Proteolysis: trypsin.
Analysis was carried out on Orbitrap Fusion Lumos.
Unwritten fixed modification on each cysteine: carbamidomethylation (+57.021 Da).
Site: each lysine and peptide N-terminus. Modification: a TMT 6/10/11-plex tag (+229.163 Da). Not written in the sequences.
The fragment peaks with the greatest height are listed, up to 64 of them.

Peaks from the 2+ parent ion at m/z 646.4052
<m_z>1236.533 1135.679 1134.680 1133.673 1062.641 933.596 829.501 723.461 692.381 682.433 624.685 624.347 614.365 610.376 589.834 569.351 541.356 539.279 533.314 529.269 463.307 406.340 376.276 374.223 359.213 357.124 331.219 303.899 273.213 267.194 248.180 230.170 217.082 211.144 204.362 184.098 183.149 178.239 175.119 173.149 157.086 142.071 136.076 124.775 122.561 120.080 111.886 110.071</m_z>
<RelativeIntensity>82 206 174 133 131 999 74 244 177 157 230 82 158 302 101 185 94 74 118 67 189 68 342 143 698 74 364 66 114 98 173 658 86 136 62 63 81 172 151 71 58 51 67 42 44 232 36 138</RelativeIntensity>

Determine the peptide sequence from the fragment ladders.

The neutral mass of the precursor (m/z 646.4052, 2+) is 1290.796 Da.

The y ladder begins at 19.018 (water plus a proton) and is read from the C-terminus:
y1 376.276: +357.258 = K(+229.16)
y2 463.307: +87.031 = S
y3 610.376: +147.069 = F
y4 723.461: +113.085 = L/I
y6 933.596: +210.135 = maybe L/I + P; order not shown
Subtract the last y ion from the whole peptide (MH+): 358.21 = E with the terminal +229.16

Series: b; read from: N-terminus; start: a proton (1.007):
b1 359.213: +358.206 = E with the terminal +229.16
b3 569.351: +210.138 = maybe L/I + P; order not shown
b4 682.433: +113.082 = L/I
b5 829.501: +147.068 = F
Last b ion to MH+ minus water: 444.29 = maybe K(+229.16) + S; order not shown

These singly charged ions give only part of the sequence: E(210.138 Da)LFSK. L is written for L/I.

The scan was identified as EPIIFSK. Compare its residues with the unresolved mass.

Gap 210.138 -> PI (210.137)
Its calculated mass is 1290.795 Da, and the precursor gives 1290.796.

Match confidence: confident
Fragment assignments: y1+ +K at 376.276; y2+ +S at 463.307; y3+ +F at 610.376; y4+ +I at 723.461; y6+ +PI at 933.596; b1+ +E at 359.213; b3+ +PI at 569.351; b4+ +I at 682.433; b5+ +F at 829.501; a1+ at 331.219; a3+ at 541.356; internal-PI-CO at 183.149; internal-PI at 211.144; imm(F) at 120.080; intact tag at 230.170